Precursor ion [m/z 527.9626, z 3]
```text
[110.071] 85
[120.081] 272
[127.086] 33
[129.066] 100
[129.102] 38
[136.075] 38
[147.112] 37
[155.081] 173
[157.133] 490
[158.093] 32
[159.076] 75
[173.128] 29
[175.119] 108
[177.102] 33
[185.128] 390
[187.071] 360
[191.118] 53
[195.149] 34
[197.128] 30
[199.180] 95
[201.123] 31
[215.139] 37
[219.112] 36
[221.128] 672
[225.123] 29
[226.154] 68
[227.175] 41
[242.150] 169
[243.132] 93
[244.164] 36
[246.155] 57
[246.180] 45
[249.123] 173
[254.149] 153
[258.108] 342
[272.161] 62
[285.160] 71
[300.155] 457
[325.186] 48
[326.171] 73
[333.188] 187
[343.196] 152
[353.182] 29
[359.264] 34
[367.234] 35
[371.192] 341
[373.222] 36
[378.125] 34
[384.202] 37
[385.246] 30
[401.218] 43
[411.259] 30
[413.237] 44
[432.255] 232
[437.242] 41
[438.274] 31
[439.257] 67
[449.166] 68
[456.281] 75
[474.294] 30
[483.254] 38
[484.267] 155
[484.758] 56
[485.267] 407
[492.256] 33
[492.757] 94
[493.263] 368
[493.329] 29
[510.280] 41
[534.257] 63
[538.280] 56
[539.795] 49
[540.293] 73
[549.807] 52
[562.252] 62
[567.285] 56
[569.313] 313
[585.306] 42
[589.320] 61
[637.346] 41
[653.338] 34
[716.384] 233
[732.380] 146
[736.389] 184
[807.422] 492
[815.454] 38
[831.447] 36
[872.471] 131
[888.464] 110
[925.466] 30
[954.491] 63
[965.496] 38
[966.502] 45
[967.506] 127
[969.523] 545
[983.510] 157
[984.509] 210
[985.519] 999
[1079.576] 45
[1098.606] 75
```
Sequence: IAGELLP(ox)GVFHVSAR (prob. 0.70)
Observed mass: 1580.866 Da
Assigned peaks: immonium H at 110.071, immonium F at 120.081, a2 at 157.133, y1-NH3 at 158.093, y1 at 175.119, b2 at 185.128, b3 at 242.150, y2 at 246.155, int AGE at 258.108, y5++ at 285.160, int GEL at 300.155, y3 at 333.188, a4 at 343.196, b4-H2O at 353.182, b4 at 371.192, int VFH at 384.202, int GELL at 413.237, y4 at 432.255, y9++ at 493.263, y10++ at 549.807, y5 at 569.313, int P(ox)GVFHV at 653.338, y6 at 716.384, y7 at 815.454, y8 at 872.471, y9-H2O at 967.506, y9 at 985.519, y10 at 1098.606

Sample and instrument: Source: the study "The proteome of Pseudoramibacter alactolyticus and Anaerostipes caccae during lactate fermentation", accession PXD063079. Species listed for the study: Anaerostipes caccae and Pseudoramibacter alactolyticus. The digest was prepared with trypsin. Mass spectrometer: Q Exactive. Fragmentation method: HCD.